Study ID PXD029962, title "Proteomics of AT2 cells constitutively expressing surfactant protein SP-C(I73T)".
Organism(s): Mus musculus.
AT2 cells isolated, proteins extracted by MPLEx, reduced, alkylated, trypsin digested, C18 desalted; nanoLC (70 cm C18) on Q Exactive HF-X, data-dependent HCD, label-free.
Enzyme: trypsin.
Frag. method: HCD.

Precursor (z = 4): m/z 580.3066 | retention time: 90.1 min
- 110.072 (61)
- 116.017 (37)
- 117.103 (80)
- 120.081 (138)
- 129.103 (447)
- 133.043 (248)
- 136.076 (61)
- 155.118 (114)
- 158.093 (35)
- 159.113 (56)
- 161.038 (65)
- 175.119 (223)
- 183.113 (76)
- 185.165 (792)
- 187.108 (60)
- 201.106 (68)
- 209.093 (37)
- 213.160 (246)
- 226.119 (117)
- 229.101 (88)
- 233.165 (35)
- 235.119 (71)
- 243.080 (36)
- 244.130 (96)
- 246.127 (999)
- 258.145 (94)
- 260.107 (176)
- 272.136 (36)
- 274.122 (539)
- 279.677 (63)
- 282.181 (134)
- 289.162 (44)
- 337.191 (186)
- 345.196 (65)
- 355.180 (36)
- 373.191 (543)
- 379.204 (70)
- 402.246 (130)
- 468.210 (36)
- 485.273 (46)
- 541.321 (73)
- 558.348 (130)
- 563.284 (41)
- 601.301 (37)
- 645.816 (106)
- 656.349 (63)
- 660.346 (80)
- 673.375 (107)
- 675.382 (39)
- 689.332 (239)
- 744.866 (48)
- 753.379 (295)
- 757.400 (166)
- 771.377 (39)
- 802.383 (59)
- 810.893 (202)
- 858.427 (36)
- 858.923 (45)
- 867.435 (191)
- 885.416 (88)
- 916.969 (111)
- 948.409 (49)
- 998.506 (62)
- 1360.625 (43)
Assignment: IVC(cam)LVLDKSGSMLNDDRLNR - 99%
Chemical formula: C96H168N30O32S2; Calculated monoisotopic mass: 2317.1882 Da; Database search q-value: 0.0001; Species: Mus musculus; Residues whose order the peaks leave open: I1-V2, G10-D15
Ions assigned: 133.043 is Imm-C(cam) | 158.093 is y1-NH3+ | 175.119 is y1+ | 185.165 is a2+ | 213.160 is b2+ | 244.130 is internal DK | 246.127 is internal C(cam)L-CO | 260.107 is internal VC(cam) | 272.136 is y2-NH3+ | 274.122 is internal C(cam)L | 279.677 is y4++ | 289.162 is y2+ | 337.191 is y5++ | 345.196 is a3+ | 355.180 is b3-H2O+ | 373.191 is b3+ | 402.246 is y3+ | 541.321 is y4-NH3+ | 558.348 is y4+ | 645.816 is y11++ | 656.349 is y5-NH3+ | 673.375 is y5+ | 689.332 is y12++ | 744.866 is y13-NH3++ | 753.379 is y13++ | 771.377 is y6-NH3+ | 802.383 is y14-NH3++ | 810.893 is y14++ | 858.427 is y15-H2O++ | 858.923 is y15-NH3++ | 867.435 is y15++ | 885.416 is y7-NH3+ | 916.969 is y16++ | 998.506 is y8-NH3+ | 1360.625 is y12-NH3+